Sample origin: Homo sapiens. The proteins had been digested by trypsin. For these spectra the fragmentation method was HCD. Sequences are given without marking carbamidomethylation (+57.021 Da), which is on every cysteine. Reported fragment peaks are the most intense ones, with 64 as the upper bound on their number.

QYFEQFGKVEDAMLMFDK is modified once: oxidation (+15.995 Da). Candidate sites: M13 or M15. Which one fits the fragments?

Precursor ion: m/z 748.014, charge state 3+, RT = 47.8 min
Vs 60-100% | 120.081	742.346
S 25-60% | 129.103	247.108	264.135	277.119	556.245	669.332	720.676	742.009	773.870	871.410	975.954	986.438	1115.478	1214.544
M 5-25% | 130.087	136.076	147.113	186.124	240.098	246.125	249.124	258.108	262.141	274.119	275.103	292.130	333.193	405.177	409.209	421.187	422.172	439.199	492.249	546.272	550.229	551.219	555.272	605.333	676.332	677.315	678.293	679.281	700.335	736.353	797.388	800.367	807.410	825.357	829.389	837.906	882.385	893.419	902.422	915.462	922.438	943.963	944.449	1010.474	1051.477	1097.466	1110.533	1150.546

Localization to M15 is in line with y4 at 556.245 and y5 at 669.332; localization to M13 is not. The site is M15, and the peptide is written QYFEQFGKVEDAMLM[+15.9949]FDK.

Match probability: 0.99
Labelled peaks: y1 = 147.113, y2 = 262.141, y3 = 409.209, y4 = 556.245, y5 = 669.332, y6 = 800.367, y7 = 871.410, y8 = 986.438, y9 = 1115.478, y10 = 1214.544, y12²⁺ = 700.335, y13²⁺ = 773.870, y14²⁺ = 837.906, y15²⁺ = 902.422, y16²⁺ = 975.954, b2 = 292.130, b3 = 439.199, y1-H2O = 129.103, y1-NH3 = 130.087, y4-CH4SO = 492.249, y5-CH4SO = 605.333, y7-CH4SO = 807.410, y8-CH4SO = 922.438, y9-CH4SO = 1051.477, y9-H2O = 1097.466, y10-CH4SO = 1150.546, y14-NH3²⁺ = 829.389, y15-H2O²⁺ = 893.419, b2-H2O = 274.119, b2-NH3 = 275.103, b3-H2O = 421.187, b3-NH3 = 422.172, b4-H2O = 550.229, b4-NH3 = 551.219, b5-H2O = 678.293, b5-NH3 = 679.281, b6-H2O = 825.357, b7-H2O = 882.385, b8-H2O = 1010.474, b9-NH3 = 1110.533, b9-H2O²⁺ = 555.272, b11-H2O²⁺ = 677.315, a2 = 264.135, precursor-H2O³⁺ = 742.009, internal GK = 186.124, internal EQ-H2O = 240.098, internal FE-CO = 249.124, internal EQ = 258.108, internal FE = 277.119, internal FGK = 333.193, internal FEQ = 405.177, imm(F) = 120.081, imm(Y) = 136.076, precursor-H2O³⁺ 13C = 742.346